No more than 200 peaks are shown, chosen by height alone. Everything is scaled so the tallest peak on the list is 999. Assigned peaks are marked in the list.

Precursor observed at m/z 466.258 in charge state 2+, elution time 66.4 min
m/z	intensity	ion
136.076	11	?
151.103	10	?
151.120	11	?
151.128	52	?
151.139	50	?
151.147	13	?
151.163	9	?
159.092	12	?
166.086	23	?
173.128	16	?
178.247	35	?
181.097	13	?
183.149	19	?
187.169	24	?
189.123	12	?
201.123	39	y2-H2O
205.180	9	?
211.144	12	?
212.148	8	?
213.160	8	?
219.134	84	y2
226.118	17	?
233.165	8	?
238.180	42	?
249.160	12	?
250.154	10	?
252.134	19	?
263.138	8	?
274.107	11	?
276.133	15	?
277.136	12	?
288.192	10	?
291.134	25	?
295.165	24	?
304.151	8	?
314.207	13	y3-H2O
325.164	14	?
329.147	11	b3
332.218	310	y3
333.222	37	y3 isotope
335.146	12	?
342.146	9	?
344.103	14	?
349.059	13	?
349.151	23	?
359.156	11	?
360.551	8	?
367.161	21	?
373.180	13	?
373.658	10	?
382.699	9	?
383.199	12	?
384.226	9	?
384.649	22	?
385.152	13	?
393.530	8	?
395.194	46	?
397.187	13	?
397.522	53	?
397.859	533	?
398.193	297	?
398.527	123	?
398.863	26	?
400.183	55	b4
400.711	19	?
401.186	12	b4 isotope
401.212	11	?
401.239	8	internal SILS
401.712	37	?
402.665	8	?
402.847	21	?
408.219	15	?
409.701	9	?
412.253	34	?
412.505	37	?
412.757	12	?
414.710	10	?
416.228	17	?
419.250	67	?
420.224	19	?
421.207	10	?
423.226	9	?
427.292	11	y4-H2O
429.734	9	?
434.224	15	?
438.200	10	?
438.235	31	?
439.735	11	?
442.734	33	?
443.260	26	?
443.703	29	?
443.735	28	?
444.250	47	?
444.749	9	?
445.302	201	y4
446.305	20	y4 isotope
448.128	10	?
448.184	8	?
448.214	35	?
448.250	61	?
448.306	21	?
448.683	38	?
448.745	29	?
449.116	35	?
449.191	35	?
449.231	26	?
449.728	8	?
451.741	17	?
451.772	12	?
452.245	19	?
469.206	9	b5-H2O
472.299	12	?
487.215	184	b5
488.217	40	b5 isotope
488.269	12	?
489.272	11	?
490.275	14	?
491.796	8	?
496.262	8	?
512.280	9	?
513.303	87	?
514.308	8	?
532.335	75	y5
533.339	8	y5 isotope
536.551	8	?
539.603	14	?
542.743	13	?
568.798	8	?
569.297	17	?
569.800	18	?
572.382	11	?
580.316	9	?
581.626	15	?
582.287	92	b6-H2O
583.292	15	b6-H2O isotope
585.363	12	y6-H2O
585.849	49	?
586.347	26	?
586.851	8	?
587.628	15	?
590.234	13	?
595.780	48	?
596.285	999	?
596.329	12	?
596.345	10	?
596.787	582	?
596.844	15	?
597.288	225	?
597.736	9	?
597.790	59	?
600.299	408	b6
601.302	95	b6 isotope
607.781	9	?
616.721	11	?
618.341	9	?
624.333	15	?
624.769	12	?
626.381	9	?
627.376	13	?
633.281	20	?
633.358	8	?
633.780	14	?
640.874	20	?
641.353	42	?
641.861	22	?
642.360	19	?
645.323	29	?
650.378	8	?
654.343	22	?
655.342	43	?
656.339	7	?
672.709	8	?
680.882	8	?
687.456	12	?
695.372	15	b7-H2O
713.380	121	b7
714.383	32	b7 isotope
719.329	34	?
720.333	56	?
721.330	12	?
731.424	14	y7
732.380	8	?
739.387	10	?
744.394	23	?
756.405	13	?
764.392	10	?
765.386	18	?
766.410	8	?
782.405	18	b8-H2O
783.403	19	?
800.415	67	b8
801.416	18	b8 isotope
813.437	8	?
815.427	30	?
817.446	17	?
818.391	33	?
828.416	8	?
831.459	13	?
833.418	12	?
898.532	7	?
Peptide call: AEQASILSL (confidence 0.85); else GQVDSLLSI (confidence 0.15)
PTMs: none; Explained intensity: 26%; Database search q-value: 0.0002; Protein: Interleukin enhancer-binding factor 2 (ILF2, Q12905); Location: 69-77

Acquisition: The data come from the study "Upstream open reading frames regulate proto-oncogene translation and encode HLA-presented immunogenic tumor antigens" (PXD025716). The sample analysed here came from Homo sapiens. Experimental condition: material: CD34-enriched hematopoietic progenitor cells from mobilized blood; clinical group: benign (no hematological malignancy); extract: HLA class I peptides (W6/32 immunoaffinity); method: nano-LC-MS/MS, Orbitrap Fusion Lumos, CID, positive. No protease was used to prepare these peptides. MS2 fragmentation method: CID.